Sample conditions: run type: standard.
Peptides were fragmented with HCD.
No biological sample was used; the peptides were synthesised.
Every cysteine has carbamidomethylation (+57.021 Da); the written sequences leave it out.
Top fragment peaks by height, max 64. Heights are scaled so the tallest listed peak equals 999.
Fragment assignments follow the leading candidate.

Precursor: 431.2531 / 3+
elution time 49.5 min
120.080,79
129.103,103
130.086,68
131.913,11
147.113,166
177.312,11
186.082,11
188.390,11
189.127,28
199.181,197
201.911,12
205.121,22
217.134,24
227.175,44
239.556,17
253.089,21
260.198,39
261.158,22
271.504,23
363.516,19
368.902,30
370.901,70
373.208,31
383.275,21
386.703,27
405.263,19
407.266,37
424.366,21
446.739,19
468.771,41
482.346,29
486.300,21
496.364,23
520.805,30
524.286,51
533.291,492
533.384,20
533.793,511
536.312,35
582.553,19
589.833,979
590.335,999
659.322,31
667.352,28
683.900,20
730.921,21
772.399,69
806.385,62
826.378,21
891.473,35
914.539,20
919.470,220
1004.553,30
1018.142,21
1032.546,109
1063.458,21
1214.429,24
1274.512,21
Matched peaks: 147.11 (y1), 260.20 (y2), 407.27 (y3), 536.31 (y4), 667.35 (y5), 468.77 (y7²⁺), 533.29 (y8²⁺), 589.83 (y9²⁺), 227.18 (b2), 1032.55 (b8), 129.10 (y1-H2O), 130.09 (y1-NH3), 524.29 (y8-H2O²⁺), 199.18 (a2), 261.16 (internal FI), 120.08 (imm(F)), 533.79 (y8²⁺ 13C), 590.34 (y9²⁺ 13C)
Best match: ILERIMEFIK (prob. 0.99)
Calculated mass: 1290.7370 Da | Mass error: +0.4 ppm | Intensity explained: 77% | Bond coverage: 8 of 9